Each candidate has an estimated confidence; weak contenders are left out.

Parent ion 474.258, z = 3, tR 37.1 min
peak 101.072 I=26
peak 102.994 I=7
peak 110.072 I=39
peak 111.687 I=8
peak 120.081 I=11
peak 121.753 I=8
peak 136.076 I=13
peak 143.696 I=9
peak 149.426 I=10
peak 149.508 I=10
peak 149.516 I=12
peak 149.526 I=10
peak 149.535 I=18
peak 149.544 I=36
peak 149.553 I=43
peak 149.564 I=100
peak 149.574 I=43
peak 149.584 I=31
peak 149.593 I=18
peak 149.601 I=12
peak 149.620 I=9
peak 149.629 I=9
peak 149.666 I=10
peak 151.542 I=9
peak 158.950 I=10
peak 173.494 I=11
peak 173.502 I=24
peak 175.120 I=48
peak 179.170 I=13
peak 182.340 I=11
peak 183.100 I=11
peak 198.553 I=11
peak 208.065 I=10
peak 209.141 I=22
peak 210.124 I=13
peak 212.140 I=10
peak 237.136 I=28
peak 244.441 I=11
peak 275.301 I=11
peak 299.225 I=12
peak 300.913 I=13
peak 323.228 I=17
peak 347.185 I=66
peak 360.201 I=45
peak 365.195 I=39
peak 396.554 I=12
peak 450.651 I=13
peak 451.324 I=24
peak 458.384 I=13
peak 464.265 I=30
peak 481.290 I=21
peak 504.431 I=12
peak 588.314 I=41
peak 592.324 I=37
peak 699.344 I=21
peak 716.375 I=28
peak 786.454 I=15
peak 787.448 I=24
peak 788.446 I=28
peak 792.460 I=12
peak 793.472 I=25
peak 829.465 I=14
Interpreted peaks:
- 175.120: y(1) +R
- 360.201: y(3) +NA
- 588.314: y(5) +LD
- 716.375: y(6) +Q
- 829.465: y(7) +L
- 237.136: b(2) +HV
- 365.195: b(3) +Q
- 183.100: b(3)++
- 464.265: b(4) +V
- 592.324: b(5) +Q
- 699.344: y(6)-NH3
- 347.185: b(3)-H2O
- 209.141: a(2)
- 101.072: Q immonium
- 110.072: H immonium
Proposed sequence: HVQVQLQLDNAR (prob. 99%)
Modifications: none | Molecular formula: C60H101N21O19 | Cleavages seen: 8 of 11 | Protein: Kinesin-like protein KIF15 (Kif15, Q6P9L6) | Location: 839-850 | Protein's organism: Mus musculus | Residues whose order the peaks leave open: H1-V2, L8-D9, N10-A11

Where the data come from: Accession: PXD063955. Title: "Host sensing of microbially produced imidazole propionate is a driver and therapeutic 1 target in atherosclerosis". The sample was prepared from Mus musculus. Proteolysis: trypsin. MS instrument: Orbitrap Fusion | fragmentation: HCD.